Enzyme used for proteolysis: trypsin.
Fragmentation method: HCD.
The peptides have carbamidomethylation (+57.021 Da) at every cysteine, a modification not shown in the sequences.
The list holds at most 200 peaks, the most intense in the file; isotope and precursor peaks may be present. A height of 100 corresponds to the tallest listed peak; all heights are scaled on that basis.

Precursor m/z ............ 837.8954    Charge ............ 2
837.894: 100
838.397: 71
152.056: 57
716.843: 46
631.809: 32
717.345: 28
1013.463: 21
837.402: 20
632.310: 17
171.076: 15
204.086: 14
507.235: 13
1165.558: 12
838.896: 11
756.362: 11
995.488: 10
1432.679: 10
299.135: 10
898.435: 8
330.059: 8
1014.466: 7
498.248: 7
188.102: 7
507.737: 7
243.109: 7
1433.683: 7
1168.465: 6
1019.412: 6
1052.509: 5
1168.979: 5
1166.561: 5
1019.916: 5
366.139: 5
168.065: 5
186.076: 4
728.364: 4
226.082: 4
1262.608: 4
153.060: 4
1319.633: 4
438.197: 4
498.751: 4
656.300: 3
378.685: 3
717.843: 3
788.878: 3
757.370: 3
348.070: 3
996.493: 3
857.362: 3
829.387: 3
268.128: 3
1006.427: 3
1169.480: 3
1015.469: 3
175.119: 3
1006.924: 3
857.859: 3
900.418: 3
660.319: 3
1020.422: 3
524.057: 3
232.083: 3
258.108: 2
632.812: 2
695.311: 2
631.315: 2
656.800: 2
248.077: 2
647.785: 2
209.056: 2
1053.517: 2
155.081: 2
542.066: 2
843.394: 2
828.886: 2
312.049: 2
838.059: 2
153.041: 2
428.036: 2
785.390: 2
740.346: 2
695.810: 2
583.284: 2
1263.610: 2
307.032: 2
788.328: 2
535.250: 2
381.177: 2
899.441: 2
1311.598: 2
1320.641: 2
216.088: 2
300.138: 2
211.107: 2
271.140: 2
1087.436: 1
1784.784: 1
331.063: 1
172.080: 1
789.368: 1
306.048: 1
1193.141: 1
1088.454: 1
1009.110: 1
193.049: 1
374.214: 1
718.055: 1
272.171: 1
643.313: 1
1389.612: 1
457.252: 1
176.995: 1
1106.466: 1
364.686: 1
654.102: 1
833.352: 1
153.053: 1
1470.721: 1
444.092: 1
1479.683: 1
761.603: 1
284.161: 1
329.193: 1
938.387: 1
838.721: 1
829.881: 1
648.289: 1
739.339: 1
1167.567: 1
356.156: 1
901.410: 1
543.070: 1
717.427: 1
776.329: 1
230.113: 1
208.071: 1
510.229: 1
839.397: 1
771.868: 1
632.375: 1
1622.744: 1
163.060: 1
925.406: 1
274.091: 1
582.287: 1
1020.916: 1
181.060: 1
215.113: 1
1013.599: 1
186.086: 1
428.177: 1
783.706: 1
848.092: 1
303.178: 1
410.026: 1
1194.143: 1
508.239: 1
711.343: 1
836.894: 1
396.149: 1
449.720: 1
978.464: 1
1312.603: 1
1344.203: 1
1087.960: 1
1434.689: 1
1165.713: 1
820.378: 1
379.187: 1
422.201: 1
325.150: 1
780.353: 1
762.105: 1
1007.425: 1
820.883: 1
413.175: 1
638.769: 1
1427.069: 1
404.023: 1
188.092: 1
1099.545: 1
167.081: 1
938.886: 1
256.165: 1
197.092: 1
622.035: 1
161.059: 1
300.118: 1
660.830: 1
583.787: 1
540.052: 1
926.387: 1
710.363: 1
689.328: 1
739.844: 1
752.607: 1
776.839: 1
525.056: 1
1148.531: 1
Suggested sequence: NQP(ox)GPP(ox)GPP(ox)GPP(ox)GSAGAR (confidence 0.75)
Measured neutral mass: 1673.776 Da
Annotated peaks: 175.119 [y1], 303.178 [y3], 374.214 [y4], 631.315 [y7], 728.364 [y8], 785.390 [y9], 898.435 [y10], 449.720 [y10^2+], 995.488 [y11], 498.248 [y11^2+], 1052.509 [y12], 1165.558 [y13], 583.284 [y13^2+], 1262.608 [y14], 631.809 [y14^2+], 1319.633 [y15], 660.319 [y15^2+], 1432.679 [y16], 716.843 [y16^2+], 243.109 [b2], 356.156 [b3], 413.175 [b4], 510.229 [b5], 710.363 [y8-H2O], 711.343 [y8-NH3], 978.464 [y11-NH3], 1148.531 [y13-NH3], 771.868 [y17-H2O^2+], 226.082 [b2-NH3], 396.149 [b4-NH3], 215.113 [a2], 828.886 [precursor-H2O^2+], 829.387 [precursor-NH3^2+], 837.894 [precursor^2+], 258.108 [int. P(ox)GS], 268.128 [int. P(ox)GP], 299.135 [int. QP(ox)G], 325.150 [int. GPP(ox)G], 381.177 [int. P(ox)GPP(ox)], 438.197 [int. P(ox)GPP(ox)G], 535.250 [int. P(ox)GPP(ox)GP], 300.138 [int. QP(ox)G 13C], 498.751 [y11^2+ 13C], 583.787 [y13^2+ 13C], 632.310 [y14^2+ 13C], 632.812 [y14^2+ 13C2], 717.345 [y16^2+ 13C], 717.843 [y16^2+ 13C2], 829.881 [precursor-NH3^2+ 13C], 838.397 [precursor^2+ 13C], 838.896 [precursor^2+ 13C2], 839.397 [precursor^2+ 13C3], 899.441 [y10 13C], 996.493 [y11 13C], 1053.517 [y12 13C], 1166.561 [y13 13C], 1167.567 [y13 13C2], 1263.610 [y14 13C], 1320.641 [y15 13C], 1433.683 [y16 13C], 1434.689 [y16 13C2]